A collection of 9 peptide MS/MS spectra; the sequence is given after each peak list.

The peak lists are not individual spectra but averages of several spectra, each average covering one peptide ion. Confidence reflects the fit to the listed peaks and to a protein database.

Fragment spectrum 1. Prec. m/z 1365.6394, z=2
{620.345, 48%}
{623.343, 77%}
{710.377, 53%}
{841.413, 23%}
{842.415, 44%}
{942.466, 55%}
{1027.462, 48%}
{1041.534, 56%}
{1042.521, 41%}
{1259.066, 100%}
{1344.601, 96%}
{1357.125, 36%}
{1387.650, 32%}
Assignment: NVPLQASMTVTDEPGYYEDGAFGIR (strong, 90%)
Modified residues: none
Ions assigned:
620.35 → y6
623.34 → b6
710.38 → b7
841.41 → b8
942.47 → b9
1027.46 → y9
1041.53 → b10
1042.52 → b10 M+1
1259.07 → y23^2+
1344.60 → y12
1357.13 → p-NH3^2+

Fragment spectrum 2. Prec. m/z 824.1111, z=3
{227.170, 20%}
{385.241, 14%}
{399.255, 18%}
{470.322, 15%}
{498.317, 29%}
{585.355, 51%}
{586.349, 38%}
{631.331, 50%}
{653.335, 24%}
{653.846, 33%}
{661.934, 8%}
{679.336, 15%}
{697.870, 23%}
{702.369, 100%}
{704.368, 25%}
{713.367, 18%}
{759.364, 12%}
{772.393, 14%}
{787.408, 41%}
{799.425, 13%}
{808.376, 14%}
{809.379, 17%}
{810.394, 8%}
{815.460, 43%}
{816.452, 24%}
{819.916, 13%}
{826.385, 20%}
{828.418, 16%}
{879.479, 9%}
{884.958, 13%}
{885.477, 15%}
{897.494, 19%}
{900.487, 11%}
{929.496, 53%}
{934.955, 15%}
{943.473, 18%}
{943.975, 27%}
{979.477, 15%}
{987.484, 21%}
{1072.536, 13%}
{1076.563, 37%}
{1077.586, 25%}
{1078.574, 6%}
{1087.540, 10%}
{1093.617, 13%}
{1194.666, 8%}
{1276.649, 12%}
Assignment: LLTAVSPNTPVTEAFNLADDILR (very strong, 99%)
Modified residues: none
Ions assigned:
227.17 → b2
385.24 → int. LTAV
399.26 → b4
470.32 → a5
498.32 → b5
585.36 → b6
586.35 → b6 M+1
631.33 → y5
702.37 → y6
787.41 → y14^2+
815.46 → y7
816.45 → y7 M+1
879.48 → b9-H2O
897.49 → b9
929.50 → y8
934.96 → y17-NH3^2+
943.47 → y17^2+
943.98 → y17^2+ M+1
1076.56 → y9
1093.62 → b11
1194.67 → b12
1276.65 → y11

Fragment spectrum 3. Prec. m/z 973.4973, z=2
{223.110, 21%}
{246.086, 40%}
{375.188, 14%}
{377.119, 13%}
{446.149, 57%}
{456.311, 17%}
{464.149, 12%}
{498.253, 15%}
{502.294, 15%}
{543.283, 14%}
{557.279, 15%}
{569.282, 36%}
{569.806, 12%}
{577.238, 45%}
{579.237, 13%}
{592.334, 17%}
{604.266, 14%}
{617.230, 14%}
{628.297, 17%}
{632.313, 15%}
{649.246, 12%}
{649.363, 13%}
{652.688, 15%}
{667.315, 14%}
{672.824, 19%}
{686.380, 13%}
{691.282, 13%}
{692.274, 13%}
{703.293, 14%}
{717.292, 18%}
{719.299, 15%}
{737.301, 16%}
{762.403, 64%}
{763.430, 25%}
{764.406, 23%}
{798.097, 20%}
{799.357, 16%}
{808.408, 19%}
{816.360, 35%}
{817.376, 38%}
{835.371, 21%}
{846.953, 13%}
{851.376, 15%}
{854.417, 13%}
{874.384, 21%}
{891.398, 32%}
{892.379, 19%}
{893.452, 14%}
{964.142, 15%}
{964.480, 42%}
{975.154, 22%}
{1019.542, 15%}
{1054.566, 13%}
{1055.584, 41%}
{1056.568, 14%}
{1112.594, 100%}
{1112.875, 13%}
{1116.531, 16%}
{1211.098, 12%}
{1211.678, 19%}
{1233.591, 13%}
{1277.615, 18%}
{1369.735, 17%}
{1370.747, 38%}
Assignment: NMSMLGTVGPPVPYVEVR (strong, 90%)
Modified residues: none
Ions assigned:
246.09 → b2
446.15 → b4-H2O
464.15 → b4
502.29 → y4
577.24 → b5
617.23 → b6-NH3
717.29 → b7-H2O
762.40 → y6
816.36 → b8-H2O
874.38 → b9-NH3
891.40 → b9
964.48 → p-H2O^2+
1055.58 → y9
1112.59 → y10
1211.68 → y11
1369.74 → y13

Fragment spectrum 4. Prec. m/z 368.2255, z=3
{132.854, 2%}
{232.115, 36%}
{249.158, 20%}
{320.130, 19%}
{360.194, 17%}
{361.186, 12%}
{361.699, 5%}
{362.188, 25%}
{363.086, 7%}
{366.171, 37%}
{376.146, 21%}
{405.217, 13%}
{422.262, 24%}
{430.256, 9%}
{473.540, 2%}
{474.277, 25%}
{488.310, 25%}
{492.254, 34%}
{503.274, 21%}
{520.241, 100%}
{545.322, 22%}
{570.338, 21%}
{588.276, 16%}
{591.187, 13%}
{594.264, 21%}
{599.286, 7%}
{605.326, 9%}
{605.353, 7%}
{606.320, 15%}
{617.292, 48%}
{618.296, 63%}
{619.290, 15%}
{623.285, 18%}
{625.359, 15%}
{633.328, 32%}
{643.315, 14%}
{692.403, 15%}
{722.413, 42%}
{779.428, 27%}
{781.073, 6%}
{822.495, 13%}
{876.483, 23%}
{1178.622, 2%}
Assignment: LLPGPHLDLK (strong, 90%)
Modified residues: none
Ions assigned:
488.31 → y4
625.36 → y5
722.41 → y6
779.43 → y7
876.48 → y8

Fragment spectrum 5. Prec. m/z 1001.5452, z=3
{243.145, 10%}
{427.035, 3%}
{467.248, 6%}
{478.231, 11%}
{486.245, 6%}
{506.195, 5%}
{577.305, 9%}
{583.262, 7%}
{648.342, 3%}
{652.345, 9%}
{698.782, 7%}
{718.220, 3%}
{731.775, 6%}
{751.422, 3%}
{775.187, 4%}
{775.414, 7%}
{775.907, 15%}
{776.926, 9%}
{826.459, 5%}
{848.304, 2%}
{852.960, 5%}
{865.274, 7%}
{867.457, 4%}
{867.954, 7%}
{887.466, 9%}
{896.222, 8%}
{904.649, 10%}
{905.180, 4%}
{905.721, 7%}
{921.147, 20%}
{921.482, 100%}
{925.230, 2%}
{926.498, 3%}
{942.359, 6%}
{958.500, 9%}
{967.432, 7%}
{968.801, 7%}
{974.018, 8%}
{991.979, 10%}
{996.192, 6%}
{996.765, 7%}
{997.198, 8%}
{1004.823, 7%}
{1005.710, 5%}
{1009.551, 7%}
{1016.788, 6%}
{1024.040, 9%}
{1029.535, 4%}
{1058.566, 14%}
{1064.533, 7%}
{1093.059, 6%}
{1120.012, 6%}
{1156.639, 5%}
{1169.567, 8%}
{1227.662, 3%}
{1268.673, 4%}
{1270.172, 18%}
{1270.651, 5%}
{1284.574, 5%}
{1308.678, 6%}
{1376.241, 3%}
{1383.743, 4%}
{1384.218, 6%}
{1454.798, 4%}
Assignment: LQPQPPSKPQPAPSPPQAVVAPAAAVPQPH (strong, 90%)
Modified residues: none
Ions assigned:
467.25 → b4
478.23 → y4
577.31 → y5
648.34 → y6
775.41 → y16^2+
775.91 → b15^2+
867.46 → y18^2+
867.95 → y18^2+ M+1
887.47 → y9
921.15 → y28^3+
958.50 → y10
1058.57 → b21^2+
1156.64 → y12
1227.66 → y13
1268.67 → y26^2+

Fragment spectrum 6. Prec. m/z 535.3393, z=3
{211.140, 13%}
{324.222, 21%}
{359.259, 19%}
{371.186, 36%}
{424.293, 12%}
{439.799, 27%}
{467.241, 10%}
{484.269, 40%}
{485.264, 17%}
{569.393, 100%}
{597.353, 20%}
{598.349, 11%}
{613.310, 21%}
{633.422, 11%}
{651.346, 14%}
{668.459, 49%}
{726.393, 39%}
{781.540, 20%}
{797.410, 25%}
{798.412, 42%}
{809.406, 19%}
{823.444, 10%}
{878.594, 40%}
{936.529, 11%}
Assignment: LQELLEPLVPLIVK (very strong, 99%)
Modified residues: none
Ions assigned:
211.14 → int. PL
324.22 → int. PLI
359.26 → y3
371.19 → b3
439.80 → y8^2+
467.24 → b4-NH3
484.27 → b4
485.26 → b4 M+1
569.39 → y5
597.35 → b5
598.35 → b5 M+1
633.42 → int. PLVPLI
668.46 → y6
726.39 → b6
781.54 → y7
823.44 → b7
878.59 → y8
936.53 → b8

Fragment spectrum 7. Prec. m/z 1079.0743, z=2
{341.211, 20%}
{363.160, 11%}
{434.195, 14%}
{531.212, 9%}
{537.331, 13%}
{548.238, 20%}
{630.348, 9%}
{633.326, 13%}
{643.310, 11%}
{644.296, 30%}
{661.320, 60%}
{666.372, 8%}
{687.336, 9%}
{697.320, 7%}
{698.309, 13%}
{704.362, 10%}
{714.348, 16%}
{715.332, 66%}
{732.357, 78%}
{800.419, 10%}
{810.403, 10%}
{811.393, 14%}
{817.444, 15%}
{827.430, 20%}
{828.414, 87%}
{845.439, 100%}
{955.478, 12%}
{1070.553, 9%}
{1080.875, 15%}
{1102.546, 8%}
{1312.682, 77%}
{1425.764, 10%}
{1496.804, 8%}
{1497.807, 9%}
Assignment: NTFANLAIPLFSMAEPVPPK (very strong, 99%)
Modified residues: none
Ions assigned:
341.21 → y3
363.16 → b3
434.20 → b4
531.21 → b5-NH3
537.33 → y5
548.24 → b5
633.33 → a6
643.31 → b6-H2O
644.30 → b6-NH3
661.32 → b6
666.37 → y6
704.36 → a7
714.35 → b7-H2O
715.33 → b7-NH3
732.36 → b7
817.44 → a8
827.43 → b8-H2O
828.41 → b8-NH3
845.44 → b8
955.48 → y9
1070.55 → p-NH3^2+
1102.55 → y10
1312.68 → y12
1425.76 → y13
1496.80 → y14
1497.81 → y14 M+1

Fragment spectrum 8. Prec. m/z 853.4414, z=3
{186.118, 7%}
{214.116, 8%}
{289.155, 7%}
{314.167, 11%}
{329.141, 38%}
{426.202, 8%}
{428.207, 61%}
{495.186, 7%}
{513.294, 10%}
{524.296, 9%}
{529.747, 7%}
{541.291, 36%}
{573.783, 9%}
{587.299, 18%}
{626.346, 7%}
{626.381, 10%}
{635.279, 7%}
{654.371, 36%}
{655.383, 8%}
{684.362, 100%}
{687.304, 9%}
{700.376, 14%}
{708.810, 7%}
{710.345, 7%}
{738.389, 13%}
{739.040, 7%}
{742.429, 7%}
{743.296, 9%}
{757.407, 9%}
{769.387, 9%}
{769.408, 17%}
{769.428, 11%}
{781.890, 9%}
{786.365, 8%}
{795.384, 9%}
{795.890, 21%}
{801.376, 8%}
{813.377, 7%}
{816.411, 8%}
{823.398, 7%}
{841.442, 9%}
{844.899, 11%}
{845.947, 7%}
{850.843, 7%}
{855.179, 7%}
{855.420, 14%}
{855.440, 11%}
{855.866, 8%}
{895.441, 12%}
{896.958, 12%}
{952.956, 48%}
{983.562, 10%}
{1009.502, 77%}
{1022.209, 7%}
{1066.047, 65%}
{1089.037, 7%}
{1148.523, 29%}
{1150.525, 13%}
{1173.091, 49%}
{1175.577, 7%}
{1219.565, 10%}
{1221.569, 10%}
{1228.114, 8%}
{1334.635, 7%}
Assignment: NVDVLIDTVTAVVAPHDDPPTQNK (strong, 90%)
Modified residues: none
Ions assigned:
186.12 → a2
214.12 → b2
314.17 → int. VDV
329.14 → b3
428.21 → b4
513.29 → a5
541.29 → b5
587.30 → y5
626.38 → a6
654.37 → b6
655.38 → b6 M+1
684.36 → y6
769.41 → b7
786.37 → y15-H2O^2+
795.38 → y15^2+
895.44 → y17^2+
952.96 → y18^2+
1009.50 → y19^2+
1066.05 → y20^2+
1148.52 → y10
1173.09 → y22^2+
1219.57 → y11

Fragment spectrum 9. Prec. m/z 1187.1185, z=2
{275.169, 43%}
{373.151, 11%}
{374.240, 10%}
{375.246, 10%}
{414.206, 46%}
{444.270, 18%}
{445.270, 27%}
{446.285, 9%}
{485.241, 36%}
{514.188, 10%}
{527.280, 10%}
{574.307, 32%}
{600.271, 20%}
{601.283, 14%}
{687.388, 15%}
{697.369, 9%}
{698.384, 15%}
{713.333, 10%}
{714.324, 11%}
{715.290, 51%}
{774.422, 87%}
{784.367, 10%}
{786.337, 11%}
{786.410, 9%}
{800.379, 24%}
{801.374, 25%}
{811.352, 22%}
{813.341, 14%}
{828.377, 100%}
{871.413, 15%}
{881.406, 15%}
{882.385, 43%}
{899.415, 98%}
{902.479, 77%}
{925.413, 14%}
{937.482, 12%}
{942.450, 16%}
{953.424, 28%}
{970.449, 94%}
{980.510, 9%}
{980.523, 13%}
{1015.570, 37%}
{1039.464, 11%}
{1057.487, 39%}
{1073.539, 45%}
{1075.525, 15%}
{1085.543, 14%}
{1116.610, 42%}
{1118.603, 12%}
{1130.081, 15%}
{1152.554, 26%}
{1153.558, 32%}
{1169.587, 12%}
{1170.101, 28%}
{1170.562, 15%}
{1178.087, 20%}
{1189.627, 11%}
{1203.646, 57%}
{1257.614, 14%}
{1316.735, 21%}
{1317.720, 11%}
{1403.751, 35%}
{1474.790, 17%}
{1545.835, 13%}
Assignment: NIWADDLAASLSTLQSLEAVAGK (very strong, 99%)
Modified residues: none
Ions assigned:
275.17 → y3
373.15 → int. WAD
374.24 → y4
414.21 → b3
445.27 → y5
485.24 → b4
574.31 → y6
600.27 → b5
601.28 → b5 M+1
687.39 → y7
715.29 → b6
774.42 → y8
800.38 → a7
801.37 → a7 M+1
811.35 → b7-NH3
828.38 → b7
871.41 → a8
881.41 → b8-H2O
882.39 → b8-NH3
899.42 → b8
902.48 → y9
942.45 → a9
953.42 → b9-NH3
970.45 → b9
980.51 → y20^2+
1015.57 → y10
1039.46 → b10-H2O
1057.49 → b10
1073.54 → y21^2+
1116.61 → y11
1130.08 → y22^2+
1152.55 → b11-H2O
1153.56 → b11-NH3
1170.56 → b11
1178.09 → p-H2O^2+
1203.65 → y12
1257.61 → b12
1316.74 → y13
1317.72 → y13 M+1
1403.75 → y14
1474.79 → y15
1545.84 → y16

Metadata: Source species: Zea mays. Acquired with CID fragmentation.